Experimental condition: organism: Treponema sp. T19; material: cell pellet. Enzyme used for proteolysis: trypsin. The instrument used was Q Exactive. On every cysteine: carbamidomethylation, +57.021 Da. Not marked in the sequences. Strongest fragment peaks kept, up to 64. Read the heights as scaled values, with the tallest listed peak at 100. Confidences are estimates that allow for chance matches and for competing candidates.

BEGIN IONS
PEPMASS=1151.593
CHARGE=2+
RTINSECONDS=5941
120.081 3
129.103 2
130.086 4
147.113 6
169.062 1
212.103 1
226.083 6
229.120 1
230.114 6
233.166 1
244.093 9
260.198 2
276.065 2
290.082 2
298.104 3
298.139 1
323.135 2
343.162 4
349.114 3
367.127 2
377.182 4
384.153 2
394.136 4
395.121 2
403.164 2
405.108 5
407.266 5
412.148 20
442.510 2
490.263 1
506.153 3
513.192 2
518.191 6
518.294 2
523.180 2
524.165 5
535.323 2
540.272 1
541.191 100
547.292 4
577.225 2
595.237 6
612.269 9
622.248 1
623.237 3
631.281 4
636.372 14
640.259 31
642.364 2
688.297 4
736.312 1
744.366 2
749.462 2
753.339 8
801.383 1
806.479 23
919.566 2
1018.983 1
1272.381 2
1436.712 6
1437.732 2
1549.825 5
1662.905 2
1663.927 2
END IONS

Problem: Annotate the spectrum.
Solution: 147.113 (y1 +K), 260.198 (y2 +I), 407.266 (y3 +F), 535.323 (y4 +Q), 636.372 (y5 +T), 749.462 (y6 +I), 806.479 (y7 +G), 919.566 (y8 +I), 1549.825 (y13), 1662.905 (y14 +L), 169.062 (b2 +[Gln->pyro-Glu]-QG), 298.104 (b3 +E), 412.148 (b4 +N), 541.191 (b5 +E), 640.259 (b6 +V), 753.339 (b7 +L), 129.103 (y1-H2O), 130.086 (y1-NH3), 518.294 (y4-NH3), 394.136 (b4-H2O), 395.121 (b4-NH3), 523.180 (b5-H2O), 524.165 (b5-NH3), 622.248 (b6-H2O), 623.237 (b6-NH3), 736.312 (b7-NH3), 384.153 (a4), 513.192 (a5), 612.269 (a6), 212.103 (int(TQ-H2O)), 226.083 (int(EN-H2O)), 229.120 (int(EV)), 230.114 (int(TQ)), 244.093 (int(EN)), 276.065 (int(DC)), 290.082 (int(CE)), 343.162 (int(NEV)), 377.182 (int(TQF)), 403.164 (int(CEL)), 405.108 (int(DCE)), 518.191 (int(IDCE)), 120.081 (immonium F)

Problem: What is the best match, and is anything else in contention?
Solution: [Gln->pyro-Glu]-QGENEVLIDCELIGITQFIK
Estimated confidence: 99%

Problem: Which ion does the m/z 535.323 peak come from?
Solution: Peak m/z 535.323 -> y4: the last 4 residues (QFIK), charge 1+.